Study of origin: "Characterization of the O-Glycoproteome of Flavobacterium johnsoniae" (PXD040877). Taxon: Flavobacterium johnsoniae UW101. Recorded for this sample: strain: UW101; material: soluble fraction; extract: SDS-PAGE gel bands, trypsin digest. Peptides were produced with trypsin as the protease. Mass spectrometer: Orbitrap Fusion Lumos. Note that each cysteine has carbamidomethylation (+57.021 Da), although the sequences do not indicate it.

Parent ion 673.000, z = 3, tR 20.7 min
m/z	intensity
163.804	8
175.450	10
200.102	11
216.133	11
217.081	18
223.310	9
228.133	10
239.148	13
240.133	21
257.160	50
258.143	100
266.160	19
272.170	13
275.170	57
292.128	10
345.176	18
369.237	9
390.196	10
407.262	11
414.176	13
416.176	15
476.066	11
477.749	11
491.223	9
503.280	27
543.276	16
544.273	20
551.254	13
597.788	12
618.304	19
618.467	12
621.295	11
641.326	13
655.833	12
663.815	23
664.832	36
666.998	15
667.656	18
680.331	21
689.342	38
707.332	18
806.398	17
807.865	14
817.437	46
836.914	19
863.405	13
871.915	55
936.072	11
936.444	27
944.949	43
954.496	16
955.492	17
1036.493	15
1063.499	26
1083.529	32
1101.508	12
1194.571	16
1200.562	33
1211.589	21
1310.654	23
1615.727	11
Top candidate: KSEAQYVQEHKADLDQK
Estimated probability: 0.99
Other possibilities: none close
Elemental formula: C86H137N25O31; Theoretical neutral mass: 2015.9912 Da; Share of listed intensity explained: 75%; Bonds covered: 14 of 16; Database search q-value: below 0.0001; Species: Flavobacterium johnsoniae; Stretches of unproven order: A4-Q5, Q16-K17
Assigned peaks: 275.17 = y2+, 390.20 = y3+, 503.28 = y4+, 618.30 = y5+, 689.34 = y6+, 817.44 = y7+, 954.50 = y8+, 477.75 = y8++, 1083.53 = y9+, 1211.59 = y10+, 1310.65 = y11+, 655.83 = y11++, 836.91 = y14++, 944.95 = y16++, 216.13 = b2+, 345.18 = b3+, 544.27 = b5+, 707.33 = b6+, 806.40 = b7+, 1063.50 = b9+, 1200.56 = b10+, 664.83 = b11++, 871.92 = b15++, 257.16 = y2-H2O+, 258.14 = y2-NH3+, 1194.57 = y10-NH3+, 597.79 = y10-NH3++, 936.44 = y16-NH3++, 863.41 = b15-NH3++, 667.00 = parent-H2O+++, 200.10 = internal AQ, 217.08 = internal SE, 228.13 = internal VQ, 266.16 = internal HK, 292.13 = internal QY, 416.18 = internal SEAQ, 955.49 = y8+ iso1